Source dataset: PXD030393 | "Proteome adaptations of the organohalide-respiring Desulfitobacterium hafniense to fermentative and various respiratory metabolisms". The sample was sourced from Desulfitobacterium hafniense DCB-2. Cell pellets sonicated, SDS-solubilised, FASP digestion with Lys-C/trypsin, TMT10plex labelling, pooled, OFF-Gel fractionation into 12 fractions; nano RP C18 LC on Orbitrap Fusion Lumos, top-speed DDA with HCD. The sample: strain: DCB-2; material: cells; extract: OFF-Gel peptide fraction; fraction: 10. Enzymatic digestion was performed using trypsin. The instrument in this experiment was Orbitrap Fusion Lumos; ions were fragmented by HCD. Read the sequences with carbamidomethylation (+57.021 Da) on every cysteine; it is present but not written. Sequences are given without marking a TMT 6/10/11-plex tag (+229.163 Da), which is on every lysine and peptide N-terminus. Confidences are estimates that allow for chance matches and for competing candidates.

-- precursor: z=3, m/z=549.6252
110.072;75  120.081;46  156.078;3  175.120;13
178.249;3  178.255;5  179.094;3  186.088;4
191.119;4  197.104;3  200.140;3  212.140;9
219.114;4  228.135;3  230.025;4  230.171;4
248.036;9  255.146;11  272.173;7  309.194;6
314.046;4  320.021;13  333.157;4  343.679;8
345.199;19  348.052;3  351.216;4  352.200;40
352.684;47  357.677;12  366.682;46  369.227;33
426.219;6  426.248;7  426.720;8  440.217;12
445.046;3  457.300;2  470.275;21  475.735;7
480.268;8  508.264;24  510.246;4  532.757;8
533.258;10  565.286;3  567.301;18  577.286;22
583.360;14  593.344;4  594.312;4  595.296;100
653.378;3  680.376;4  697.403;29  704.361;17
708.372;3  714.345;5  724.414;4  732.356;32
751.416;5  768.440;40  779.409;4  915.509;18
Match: DYSHFANLTPPR (99%)
PTMs: only the fixed ones
Formula: C72[13C]4H112N19[15N]O21
Monoisotopic mass: 1645.8415 Da
Mass error: +7.4 ppm
Explained intensity: 81%
Backbone bonds with an ion: 11 of 11
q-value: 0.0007
Protein: Pyruvate phosphate dikinase PEP/pyruvate-binding (Dhaf_3294, B8G2G2)
Species: Desulfitobacterium hafniense
Residues whose order the peaks leave open: none
What each peak is: 175.120 y1; 272.173 y2; 369.227 y3; 470.275 y4; 583.360 y5; 697.403 y6; 768.440 y7; 915.509 y8; 345.199 b1; 508.264 b2; 595.296 b3; 732.356 b4; 366.682 b4(2+); 440.217 b5(2+); 475.735 b6(2+); 532.757 b7(2+); 255.146 y2-NH3; 351.216 y3-H2O; 352.200 y3-NH3; 680.376 y6-NH3; 751.416 y7-NH3; 577.286 b3-H2O; 714.345 b4-H2O; 357.677 b4-H2O(2+); 480.268 a2; 567.301 a3; 704.361 a4; 186.088 internal AN; 191.119 internal FA-CO; 200.140 internal NL-CO; 219.114 internal FA; 228.135 internal NL; 333.157 internal FAN; 110.072 Imm-H; 120.081 Imm-F; 230.171 cleaved tag; 533.258 b7(2+) iso1